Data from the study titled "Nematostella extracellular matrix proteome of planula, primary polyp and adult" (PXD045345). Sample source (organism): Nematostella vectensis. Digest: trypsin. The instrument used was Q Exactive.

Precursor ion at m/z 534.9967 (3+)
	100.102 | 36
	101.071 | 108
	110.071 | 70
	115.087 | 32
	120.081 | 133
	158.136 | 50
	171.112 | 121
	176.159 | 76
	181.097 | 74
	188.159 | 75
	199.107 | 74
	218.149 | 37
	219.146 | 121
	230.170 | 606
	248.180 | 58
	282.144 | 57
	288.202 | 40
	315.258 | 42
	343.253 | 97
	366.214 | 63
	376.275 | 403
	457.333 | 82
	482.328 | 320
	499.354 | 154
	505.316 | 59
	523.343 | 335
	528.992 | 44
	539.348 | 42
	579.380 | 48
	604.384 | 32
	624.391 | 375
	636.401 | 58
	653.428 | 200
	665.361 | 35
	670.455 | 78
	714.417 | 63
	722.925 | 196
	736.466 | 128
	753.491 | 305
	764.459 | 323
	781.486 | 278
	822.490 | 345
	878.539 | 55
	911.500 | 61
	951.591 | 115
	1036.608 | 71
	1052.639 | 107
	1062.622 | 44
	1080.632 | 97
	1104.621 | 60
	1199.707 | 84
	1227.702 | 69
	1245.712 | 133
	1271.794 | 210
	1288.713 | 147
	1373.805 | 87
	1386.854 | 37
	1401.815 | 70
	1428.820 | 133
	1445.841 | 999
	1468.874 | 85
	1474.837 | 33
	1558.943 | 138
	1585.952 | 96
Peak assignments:
  376.275 y1
  523.343 y2
  624.391 y3
  822.490 y5
  1104.621 y8
  343.253 b1
  499.354 b2
  653.428 b4
  781.486 b5
  878.539 b6
  1080.632 b8
  1227.702 b9
  482.328 b2-NH3
  579.380 b3-NH3
  636.401 b4-NH3
  764.459 b5-NH3
  1062.622 b8-H2O
  315.258 a1
  753.491 a5
  1052.639 a8
  1199.707 a9
  528.992 precursor-H2O^3+
  101.071 immonium Q
  120.081 immonium F
  230.170 tag ion
Proposed sequence: (+229.16)-LRPGQPTTFK(+229.16)
Confidence: 99%
Other candidates: none in contention
Modified residues: a TMT 6/10/11-plex tag on the N-terminus and a TMT 6/10/11-plex tag on K10
Elemental formula: C68[13C]8H125N17[15N]2O18
Precursor mass error: +1.5 ppm
Intensity explained: 53%
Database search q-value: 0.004
Protein match: Integrin beta (NEMVEDRAFT_v1g80868, A7RGD5)
Species: Nematostella vectensis
Measured neutral mass: 1601.968 Da
Termini: one end was not made by the enzyme
Residues whose order the peaks leave open: P3-G4